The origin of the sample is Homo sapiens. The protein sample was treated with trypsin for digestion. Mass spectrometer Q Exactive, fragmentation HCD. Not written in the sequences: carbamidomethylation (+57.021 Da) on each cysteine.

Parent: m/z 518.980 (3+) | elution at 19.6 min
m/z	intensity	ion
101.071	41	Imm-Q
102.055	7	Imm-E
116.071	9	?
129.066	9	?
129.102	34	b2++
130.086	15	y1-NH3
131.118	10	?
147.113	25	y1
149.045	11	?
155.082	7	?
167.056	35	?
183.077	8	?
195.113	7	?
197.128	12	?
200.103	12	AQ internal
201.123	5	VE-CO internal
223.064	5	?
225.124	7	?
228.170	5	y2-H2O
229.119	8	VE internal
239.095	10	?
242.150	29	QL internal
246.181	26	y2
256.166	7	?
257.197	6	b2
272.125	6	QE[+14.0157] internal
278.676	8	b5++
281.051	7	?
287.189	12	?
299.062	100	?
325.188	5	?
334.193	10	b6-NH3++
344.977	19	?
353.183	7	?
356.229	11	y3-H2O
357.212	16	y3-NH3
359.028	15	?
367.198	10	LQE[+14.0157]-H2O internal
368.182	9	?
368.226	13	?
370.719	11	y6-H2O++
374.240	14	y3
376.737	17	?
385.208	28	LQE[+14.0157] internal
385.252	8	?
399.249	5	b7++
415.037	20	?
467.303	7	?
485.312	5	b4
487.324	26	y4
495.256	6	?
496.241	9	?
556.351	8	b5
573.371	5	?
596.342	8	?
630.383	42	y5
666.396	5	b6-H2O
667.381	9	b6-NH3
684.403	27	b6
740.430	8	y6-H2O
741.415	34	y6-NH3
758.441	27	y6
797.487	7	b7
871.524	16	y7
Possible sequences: {"KKVEAQLQE[+14.0157]LQVK": "very likely, 90%"}
Chemical formula: C69H123N19O21 | Calculated mass: 1553.9141 Da | Backbone bonds with an ion: 10 of 12 | Precursor neutral mass: 1553.918 Da